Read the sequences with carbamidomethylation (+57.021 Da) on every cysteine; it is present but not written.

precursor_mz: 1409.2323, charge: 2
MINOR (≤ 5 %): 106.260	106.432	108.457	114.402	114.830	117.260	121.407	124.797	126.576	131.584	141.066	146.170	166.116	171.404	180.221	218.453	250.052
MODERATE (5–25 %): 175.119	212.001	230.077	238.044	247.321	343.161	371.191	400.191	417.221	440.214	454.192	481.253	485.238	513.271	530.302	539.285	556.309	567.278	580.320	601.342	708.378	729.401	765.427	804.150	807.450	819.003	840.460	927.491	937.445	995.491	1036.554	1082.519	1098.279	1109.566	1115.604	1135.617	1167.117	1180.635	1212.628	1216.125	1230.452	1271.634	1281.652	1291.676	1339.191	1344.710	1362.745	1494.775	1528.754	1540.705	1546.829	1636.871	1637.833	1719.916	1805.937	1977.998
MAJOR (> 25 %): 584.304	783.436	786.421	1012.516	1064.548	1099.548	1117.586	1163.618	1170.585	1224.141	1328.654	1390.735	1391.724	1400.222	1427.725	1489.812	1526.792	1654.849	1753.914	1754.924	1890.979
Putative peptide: AALDNVKAGSHVQVVGTASPEGGAALNQR (confidence 99%)
Molecular formula: C118H197N39O41; Calculated mass: 2816.4529 Da; Mass error: -1.0 ppm; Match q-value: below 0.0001; Observed mass: 2816.450 Da; Order not shown by the fragments: A1-L3, K7-A8, P20-E21, G23-A24, N27-Q28
Peak identities: 175.119 [y1]; 230.077 [internal DN]; 343.161 [internal LDN]; 371.191 [b4]; 400.191 [y3-NH3]; 417.221 [y3]; 485.238 [b5]; 530.302 [y4]; 556.309 [a6]; 567.278 [b6-NH3]; 584.304 [b6]; 601.342 [y5]; 729.401 [y7]; 765.427 [b8-H2O]; 783.436 [b8]; 786.421 [y8]; 840.460 [b9]; 927.491 [b10]; 995.491 [y10-NH3]; 1012.516 [y10]; 1036.554 [a11]; 1064.548 [b11]; 1082.519 [y11-NH3]; 1099.548 [y11]; 1117.586 [y23++]; 1135.617 [a12]; 1163.618 [b12]; 1167.117 [y24++]; 1170.585 [y12]; 1224.141 [y25++]; 1271.634 [y13]; 1281.652 [y26++]; 1291.676 [b13]; 1328.654 [y14]; 1362.745 [a14]; 1390.735 [b14]; 1400.222 [precursor-H2O++]; 1427.725 [y15]; 1489.812 [b15]; 1526.792 [y16]; 1546.829 [b16]; 1637.833 [y17-NH3]; 1654.849 [y17]; 1753.914 [y18]; 1754.924 [y18 isotope]; 1805.937 [b19]; 1890.979 [y19]; 1977.998 [y20]

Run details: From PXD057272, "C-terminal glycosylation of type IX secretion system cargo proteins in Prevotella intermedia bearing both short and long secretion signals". The sample originates from Prevotella intermedia ATCC 25611 = DSM 20706. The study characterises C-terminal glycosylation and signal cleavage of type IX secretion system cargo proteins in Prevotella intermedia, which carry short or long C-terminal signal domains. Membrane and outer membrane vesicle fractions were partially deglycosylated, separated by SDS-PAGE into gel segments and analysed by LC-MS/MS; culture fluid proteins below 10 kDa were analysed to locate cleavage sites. Experimental condition: strain: ATCC 25611; medium: brain-heart infusion and tryptic soy broth with hemin, vitamin K and cysteine; time: 24 h growth. The peptides come from proteins digested with trypsin. The instrument was Orbitrap Fusion Lumos.